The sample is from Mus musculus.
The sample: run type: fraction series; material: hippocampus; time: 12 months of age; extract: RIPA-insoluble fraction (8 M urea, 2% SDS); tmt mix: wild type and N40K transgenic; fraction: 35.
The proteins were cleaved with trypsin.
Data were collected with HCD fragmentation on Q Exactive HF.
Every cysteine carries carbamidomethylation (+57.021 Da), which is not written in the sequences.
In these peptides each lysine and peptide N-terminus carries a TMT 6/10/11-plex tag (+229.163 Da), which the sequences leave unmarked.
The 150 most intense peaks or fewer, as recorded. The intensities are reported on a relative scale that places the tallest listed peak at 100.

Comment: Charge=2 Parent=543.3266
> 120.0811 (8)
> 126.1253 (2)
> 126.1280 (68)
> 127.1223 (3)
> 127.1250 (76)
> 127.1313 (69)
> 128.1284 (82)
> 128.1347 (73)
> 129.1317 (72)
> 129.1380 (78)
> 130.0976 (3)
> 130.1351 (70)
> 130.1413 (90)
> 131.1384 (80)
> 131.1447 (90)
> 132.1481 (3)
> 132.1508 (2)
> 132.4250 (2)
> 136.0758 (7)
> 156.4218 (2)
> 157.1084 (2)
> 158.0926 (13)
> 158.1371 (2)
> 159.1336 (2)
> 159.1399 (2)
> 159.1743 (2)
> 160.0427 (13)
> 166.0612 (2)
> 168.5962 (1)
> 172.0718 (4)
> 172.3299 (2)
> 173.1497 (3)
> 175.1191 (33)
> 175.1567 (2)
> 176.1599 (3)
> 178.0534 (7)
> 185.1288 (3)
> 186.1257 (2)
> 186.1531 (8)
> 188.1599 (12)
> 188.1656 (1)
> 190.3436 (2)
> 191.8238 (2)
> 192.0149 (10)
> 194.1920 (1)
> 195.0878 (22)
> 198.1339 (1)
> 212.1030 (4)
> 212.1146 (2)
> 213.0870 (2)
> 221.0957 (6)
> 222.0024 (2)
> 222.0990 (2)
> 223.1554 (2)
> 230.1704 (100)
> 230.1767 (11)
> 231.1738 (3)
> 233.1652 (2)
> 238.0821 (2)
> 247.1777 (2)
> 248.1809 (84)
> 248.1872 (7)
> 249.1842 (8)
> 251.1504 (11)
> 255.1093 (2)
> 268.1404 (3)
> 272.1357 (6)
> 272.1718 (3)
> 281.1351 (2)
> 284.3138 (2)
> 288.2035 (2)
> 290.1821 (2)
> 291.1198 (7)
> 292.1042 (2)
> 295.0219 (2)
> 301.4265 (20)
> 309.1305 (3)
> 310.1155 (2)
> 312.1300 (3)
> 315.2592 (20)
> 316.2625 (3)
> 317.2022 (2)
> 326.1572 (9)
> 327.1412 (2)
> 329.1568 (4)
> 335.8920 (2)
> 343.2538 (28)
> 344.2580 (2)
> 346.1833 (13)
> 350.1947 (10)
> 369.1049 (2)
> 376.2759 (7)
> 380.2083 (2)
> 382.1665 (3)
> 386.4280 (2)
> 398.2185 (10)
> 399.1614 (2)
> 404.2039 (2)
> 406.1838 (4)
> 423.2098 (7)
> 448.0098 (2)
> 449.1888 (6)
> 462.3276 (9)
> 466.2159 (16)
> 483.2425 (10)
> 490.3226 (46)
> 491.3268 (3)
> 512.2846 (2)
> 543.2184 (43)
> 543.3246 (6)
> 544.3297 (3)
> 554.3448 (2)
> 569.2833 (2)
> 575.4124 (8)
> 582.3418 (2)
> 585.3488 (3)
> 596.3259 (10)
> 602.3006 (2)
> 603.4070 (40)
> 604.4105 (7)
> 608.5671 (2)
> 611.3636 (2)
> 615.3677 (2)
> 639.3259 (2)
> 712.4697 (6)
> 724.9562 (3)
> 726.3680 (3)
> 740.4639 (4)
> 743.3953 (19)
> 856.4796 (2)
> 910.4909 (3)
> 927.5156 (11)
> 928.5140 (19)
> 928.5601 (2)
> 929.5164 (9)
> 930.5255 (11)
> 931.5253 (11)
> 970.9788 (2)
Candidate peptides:
1. LFLHGNR	medium, 70%
2. IFLHGNR	very low, 20%
The I/L forms fit the peaks equally well.
Observed mass: 1084.639 Da
Annotation for the first candidate: 175.1191 y1, 346.1833 y3, 483.2425 y4, 596.3259 y5, 743.3953 y6, 343.2538 b1, 490.3226 b2, 603.4070 b3, 740.4639 b4, 157.1084 y1-H2O, 158.0926 y1-NH3, 272.1357 y2-NH3, 329.1568 y3-NH3, 466.2159 y4-NH3, 726.3680 y6-NH3, 315.2592 a1, 462.3276 a2, 575.4124 a3, 712.4697 a4, 543.3246 parent++, 309.1305 internal HGN, 398.2185 internal FLH, 120.0811 imm(F), 230.1704 cleaved tag, 126.1253 tag reporter, 126.1280 tag reporter, 127.1223 tag reporter, 127.1250 tag reporter, 127.1313 tag reporter, 128.1284 tag reporter, 128.1347 tag reporter, 129.1317 tag reporter, 129.1380 tag reporter, 130.1351 tag reporter, 130.1413 tag reporter, 131.1384 tag reporter, 131.1447 tag reporter, 132.1481 tag reporter iso1, 231.1738 cleaved tag iso1, 316.2625 a1 iso1, 344.2580 b1 iso1, 491.3268 b2 iso1, 604.4105 b3 iso1